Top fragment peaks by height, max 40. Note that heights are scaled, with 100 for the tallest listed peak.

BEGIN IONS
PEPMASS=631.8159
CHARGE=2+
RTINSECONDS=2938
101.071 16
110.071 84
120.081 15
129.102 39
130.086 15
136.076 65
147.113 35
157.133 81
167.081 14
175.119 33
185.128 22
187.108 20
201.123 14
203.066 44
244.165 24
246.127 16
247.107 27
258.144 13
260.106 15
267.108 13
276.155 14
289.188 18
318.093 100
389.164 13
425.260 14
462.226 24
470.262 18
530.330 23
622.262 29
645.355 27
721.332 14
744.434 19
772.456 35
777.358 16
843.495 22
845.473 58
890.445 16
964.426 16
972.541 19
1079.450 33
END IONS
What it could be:
  QMIIDTVGEEK, 90%
Chemical formula: C53H91N13O20S
Calculated mass: 1261.6224 Da
Mass error: -4.1 ppm
Intensity explained: 16%
Backbone bonds with an ion: 5 of 10
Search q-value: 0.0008
Observed mass: 1261.617 Da
Order not shown by the fragments: Q1-M2, D5-E9
Fragment matches: {"101.071": "a1", "129.102": "y1-H2O", "130.086": "y1-NH3", "147.113": "y1", "258.144": "y2-H2O", "260.106": "b2", "276.155": "y2", "777.358": "y7", "890.445": "y8"}
Probably co-isolated: SDDVTVDAGLAAK, 2+, precursor 631.32. Ions: b2 203.066, y3 289.188, b3 318.093, y6 530.330, y7 645.355, y9 845.473

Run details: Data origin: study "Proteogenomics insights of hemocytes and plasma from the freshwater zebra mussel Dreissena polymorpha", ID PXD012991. Sample origin: Dreissena polymorpha. The protease here was trypsin. MS/MS acquired on Q Exactive.